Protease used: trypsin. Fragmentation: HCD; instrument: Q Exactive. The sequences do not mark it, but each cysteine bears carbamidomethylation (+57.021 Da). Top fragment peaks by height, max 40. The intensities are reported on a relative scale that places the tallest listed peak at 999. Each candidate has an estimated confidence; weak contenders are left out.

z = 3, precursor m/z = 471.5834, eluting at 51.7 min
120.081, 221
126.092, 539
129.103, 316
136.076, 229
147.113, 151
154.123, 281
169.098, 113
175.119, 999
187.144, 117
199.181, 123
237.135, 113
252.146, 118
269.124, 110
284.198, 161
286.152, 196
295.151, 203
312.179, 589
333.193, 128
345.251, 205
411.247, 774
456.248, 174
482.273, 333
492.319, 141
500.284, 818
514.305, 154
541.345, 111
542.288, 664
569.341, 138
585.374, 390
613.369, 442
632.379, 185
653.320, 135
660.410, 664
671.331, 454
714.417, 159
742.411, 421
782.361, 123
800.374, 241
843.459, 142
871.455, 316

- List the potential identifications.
  ERLTIEEMVHR - very high

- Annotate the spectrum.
  175.12: y1
312.18: y2
411.25: y3
542.29: y4
671.33: y5
800.37: y6
286.15: b2
500.28: b4
613.37: b5
742.41: b6
871.46: b7
295.15: y2-NH3
653.32: y5-H2O
782.36: y6-H2O
269.12: b2-NH3
482.27: b4-H2O
585.37: a5
714.42: a6
843.46: a7
237.14: int VH

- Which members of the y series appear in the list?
  y1, y2, y3, y4, y5 and y6.

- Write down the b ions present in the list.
  b2, b4, b5, b6 and b7.

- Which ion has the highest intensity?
  m/z 175.119 represents y1, namely the last residue (R), charge 1+.